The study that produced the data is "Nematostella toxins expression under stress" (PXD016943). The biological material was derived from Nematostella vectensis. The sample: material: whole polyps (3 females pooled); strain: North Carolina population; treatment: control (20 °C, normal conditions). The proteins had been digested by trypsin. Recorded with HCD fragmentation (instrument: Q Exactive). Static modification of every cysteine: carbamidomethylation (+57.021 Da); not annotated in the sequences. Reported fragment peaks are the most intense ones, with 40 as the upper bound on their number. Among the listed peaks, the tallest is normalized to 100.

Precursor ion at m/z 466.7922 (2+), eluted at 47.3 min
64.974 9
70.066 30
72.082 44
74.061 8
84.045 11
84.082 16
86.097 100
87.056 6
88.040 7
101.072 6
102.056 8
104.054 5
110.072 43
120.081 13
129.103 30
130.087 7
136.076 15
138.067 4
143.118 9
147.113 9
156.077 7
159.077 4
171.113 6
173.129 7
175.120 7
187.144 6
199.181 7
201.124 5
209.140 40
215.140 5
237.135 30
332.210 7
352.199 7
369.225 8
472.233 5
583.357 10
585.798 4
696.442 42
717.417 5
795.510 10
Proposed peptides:
  HVLTIPPR | 0.99
Mods: none | Calculated monoisotopic mass: 931.5603 Da | Share of listed intensity explained: 66% | Bond coverage: 5 of 7 | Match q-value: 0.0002 | Measured neutral mass: 931.570 Da
Peak annotations: 70.066 = imm(P) | 72.082 = imm(V) | 74.061 = imm(T) | 86.097 = imm(L/I) | 110.072 = imm(H) | 175.120 = y1 | 187.144 = internal LT-CO | 209.140 = a2 | 215.140 = internal LT | 237.135 = b2 | 332.210 = b3-H2O | 352.199 = y3-NH3 | 369.225 = y3 | 583.357 = y5 | 696.442 = y6 | 795.510 = y7